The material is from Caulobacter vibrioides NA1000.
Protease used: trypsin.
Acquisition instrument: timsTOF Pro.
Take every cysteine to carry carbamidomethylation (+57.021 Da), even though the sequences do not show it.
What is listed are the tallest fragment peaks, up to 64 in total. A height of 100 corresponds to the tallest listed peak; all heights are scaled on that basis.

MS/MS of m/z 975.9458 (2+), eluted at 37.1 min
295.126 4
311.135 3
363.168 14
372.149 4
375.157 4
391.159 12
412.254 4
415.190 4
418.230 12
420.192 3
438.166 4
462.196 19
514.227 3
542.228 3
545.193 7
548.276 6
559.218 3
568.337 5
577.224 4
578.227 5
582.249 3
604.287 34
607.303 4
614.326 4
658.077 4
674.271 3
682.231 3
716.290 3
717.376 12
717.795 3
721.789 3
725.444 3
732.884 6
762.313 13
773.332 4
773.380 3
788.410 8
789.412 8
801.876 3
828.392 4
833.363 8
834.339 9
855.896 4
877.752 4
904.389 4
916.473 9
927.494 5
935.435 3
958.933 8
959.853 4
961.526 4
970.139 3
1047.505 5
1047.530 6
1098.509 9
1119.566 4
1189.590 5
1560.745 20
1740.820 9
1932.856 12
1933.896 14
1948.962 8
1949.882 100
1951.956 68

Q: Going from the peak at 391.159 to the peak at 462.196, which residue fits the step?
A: They sit 71.037 apart, and that matches alanine (A) (residue mass 71.037).

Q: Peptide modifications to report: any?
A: Yes, this peptide has deamidation on N6.

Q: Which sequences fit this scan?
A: DAGFAN[Deamidated]GQAAMQAIGEGDVK
Estimated confidence: 98%

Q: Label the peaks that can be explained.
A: a4+ (363.17); internal AN[Deamidated]GQ (372.15); b4+ (391.16); y4+ (418.23); b5+ (462.20); b6-H2O+ (559.22); b6+ (577.22); y6+ (604.29); y7+ (717.38); b8+ (762.31); y8+ (788.41); y8+ 13C (789.41); b10+ (904.39); y9+ (916.47); y10+ (1047.51); y12+ (1189.59); y16+ (1560.75)